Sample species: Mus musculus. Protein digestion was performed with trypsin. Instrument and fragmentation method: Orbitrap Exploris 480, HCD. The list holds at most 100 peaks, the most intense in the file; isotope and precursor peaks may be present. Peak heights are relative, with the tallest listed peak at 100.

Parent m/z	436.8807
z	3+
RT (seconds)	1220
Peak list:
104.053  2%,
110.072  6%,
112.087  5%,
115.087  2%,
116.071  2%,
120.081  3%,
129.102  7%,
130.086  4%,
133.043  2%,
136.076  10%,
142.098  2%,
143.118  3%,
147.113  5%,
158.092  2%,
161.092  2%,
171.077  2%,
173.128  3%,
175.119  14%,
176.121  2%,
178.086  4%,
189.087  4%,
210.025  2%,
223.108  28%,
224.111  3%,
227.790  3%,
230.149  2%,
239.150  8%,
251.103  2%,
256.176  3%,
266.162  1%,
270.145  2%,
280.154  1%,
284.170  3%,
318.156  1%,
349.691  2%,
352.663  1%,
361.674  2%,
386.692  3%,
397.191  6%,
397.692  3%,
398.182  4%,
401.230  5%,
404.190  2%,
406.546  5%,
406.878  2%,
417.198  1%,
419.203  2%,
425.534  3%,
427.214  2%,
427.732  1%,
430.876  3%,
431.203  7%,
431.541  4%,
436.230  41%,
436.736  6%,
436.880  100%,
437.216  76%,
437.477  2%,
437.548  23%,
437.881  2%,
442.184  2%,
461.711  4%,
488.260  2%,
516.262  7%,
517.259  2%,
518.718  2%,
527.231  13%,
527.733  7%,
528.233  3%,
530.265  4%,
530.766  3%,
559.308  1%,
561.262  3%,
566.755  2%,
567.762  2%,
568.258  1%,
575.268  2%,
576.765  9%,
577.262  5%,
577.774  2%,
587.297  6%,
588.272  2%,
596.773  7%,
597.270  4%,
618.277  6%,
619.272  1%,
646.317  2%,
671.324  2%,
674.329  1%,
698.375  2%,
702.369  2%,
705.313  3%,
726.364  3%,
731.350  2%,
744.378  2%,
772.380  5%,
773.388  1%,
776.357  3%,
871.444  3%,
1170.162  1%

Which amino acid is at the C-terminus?
Arginine, R.

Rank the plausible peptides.
VRMEASGC[+57.0215]SRR
Confidence in the match: 0.99

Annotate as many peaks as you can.
104.053 is immonium M; 112.087 is immonium R-NH3; 120.081 is b2-NH3²⁺; 133.043 is immonium C(cam); 158.092 is y1-NH3; 175.119 is y1; 176.121 is y1 isotope; 239.150 is b2-NH3; 256.176 is b2; 318.156 is y5²⁺; 352.663 is y6-H2O²⁺; 361.674 is y6²⁺; 397.191 is y7²⁺; 397.692 is y7²⁺ isotope; 401.230 is y3-NH3; 430.876 is parent-H2O³⁺; 431.203 is parent-NH3³⁺; 431.541 is parent-NH3³⁺ isotope; 436.880 is parent³⁺; 437.216 is parent³⁺ isotope; 437.548 is parent³⁺ 2nd isotope; 437.881 is parent³⁺ 3rd isotope; 461.711 is y8²⁺; 516.262 is b4; 518.718 is y9-NH3²⁺; 527.231 is y9²⁺; 527.733 is y9²⁺ isotope; 528.233 is y9²⁺ 2nd isotope; 561.262 is y4-NH3; 567.762 is b10²⁺; 568.258 is b10²⁺ isotope; 587.297 is b5; 596.773 is y10-NH3²⁺; 597.270 is y10-NH3²⁺ isotope; 618.277 is y5-NH3; 674.329 is b6; 705.313 is y6-NH3; 731.350 is b7; 776.357 is y7-NH3

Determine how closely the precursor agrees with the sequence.
Calculated m/z: 436.8802; error: +1.2 ppm.

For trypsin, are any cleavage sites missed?
Yes, 2; the enzyme did not cut after R2 and R10.

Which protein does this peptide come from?
Obscurin (Obscn, A2AAJ9), residues 909 to 919.